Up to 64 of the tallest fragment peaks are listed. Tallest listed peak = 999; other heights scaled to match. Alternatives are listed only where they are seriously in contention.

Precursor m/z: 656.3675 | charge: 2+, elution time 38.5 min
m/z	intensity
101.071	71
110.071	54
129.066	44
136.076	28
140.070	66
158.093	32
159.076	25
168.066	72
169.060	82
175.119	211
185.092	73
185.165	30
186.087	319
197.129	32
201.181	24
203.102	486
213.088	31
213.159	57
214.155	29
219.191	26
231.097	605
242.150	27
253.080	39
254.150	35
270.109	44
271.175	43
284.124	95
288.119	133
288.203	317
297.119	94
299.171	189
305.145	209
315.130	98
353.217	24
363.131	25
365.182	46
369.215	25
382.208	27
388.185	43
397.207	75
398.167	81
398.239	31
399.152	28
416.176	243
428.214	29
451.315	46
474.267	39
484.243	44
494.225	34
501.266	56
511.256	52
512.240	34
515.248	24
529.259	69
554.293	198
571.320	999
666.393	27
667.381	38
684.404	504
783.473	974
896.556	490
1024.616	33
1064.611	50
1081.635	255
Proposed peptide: TEGQIVIPGEIR
How sure: 99%
Formula: C57H98N16O19
Monoisotopic mass: 1310.7194 Da
Explained intensity: 87%
Bonds covered: 9 of 11
From protein: Neurexin-4 (C7M84_022468, A0A423U6L7)
Residues: 69-80
Taxon: Penaeus vannamei
Neutral mass: 1310.720 Da
Order taken from the database: T1-E2, G9-E10
Peak annotations:
| m/z | ion |
|---|---|
| 101.07 | Q immonium |
| 158.09 | y(1)-NH3 |
| 175.12 | y(1) |
| 185.17 | int. IV-CO |
| 186.09 | int. GQ |
| 203.10 | a(2) |
| 213.09 | b(2)-H2O |
| 213.16 | int. IV |
| 214.16 | int. QI-CO |
| 231.10 | b(2) |
| 242.15 | int. QI |
| 270.11 | b(3)-H2O |
| 271.18 | y(2)-NH3 |
| 284.12 | int. PGE |
| 288.12 | b(3) |
| 288.20 | y(2) |
| 297.12 | int. EGQ-H2O |
| 299.17 | int. GQI |
| 315.13 | int. EGQ |
| 388.19 | a(4) |
| 397.21 | int. IPGE |
| 398.17 | b(4)-H2O |
| 398.24 | int. GQIV |
| 399.15 | b(4)-NH3 |
| 416.18 | b(4) |
| 428.21 | int. EGQI |
| 474.27 | y(4) |
| 501.27 | a(5) |
| 511.26 | b(5)-H2O |
| 512.24 | b(5)-NH3 |
| 529.26 | b(5) |
| 554.29 | y(5)-NH3 |
| 571.32 | y(5) |
| 666.39 | y(6)-H2O |
| 667.38 | y(6)-NH3 |
| 684.40 | y(6) |
| 783.47 | y(7) |
| 896.56 | y(8) |
| 1024.62 | y(9) |
| 1064.61 | y(10)-NH3 |
| 1081.64 | y(10) |

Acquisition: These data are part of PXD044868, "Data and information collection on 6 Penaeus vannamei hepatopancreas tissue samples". Taxonomy: Penaeus vannamei. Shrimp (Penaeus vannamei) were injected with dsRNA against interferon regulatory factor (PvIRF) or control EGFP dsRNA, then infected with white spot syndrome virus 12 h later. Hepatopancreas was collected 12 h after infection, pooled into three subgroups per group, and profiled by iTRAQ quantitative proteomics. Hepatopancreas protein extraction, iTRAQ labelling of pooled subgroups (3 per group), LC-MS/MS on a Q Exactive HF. Sample details: material: hepatopancreas; treatment: white spot syndrome virus infection; time: 12 h post infection. Proteins were digested with trypsin. Measurements were performed with Q Exactive HF as the instrument.